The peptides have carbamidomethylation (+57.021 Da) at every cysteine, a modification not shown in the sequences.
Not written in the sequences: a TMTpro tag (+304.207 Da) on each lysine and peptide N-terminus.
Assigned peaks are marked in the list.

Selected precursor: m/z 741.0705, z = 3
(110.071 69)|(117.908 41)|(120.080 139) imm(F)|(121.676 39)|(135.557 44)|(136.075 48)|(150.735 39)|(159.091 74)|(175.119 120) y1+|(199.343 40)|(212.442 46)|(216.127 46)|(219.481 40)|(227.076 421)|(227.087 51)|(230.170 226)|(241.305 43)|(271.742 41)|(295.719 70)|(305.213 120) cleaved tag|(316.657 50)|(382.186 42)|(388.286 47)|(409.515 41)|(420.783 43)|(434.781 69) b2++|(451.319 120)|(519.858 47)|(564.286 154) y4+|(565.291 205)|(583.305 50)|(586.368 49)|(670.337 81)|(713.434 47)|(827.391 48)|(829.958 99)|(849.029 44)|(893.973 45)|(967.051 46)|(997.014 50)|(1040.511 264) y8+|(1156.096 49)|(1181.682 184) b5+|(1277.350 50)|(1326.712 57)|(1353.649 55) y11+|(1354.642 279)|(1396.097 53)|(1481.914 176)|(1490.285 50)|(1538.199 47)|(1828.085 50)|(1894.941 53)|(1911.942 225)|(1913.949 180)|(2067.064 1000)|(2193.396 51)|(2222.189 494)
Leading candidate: MKPTDLFTDFQNR
Est. probability: 90%
Other contenders: n/a
Precursor error: +1.7 ppm
Share of listed intensity explained: 17%
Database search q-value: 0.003
Observed mass: 2220.190 Da
Order taken from the database: M1-K2, P3-D5, L6-D9, F10-N12

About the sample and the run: enzyme=trypsin. Spectrometer: Orbitrap Exploris 480. Charge deconvolution was applied to those fragments whose charge was readable.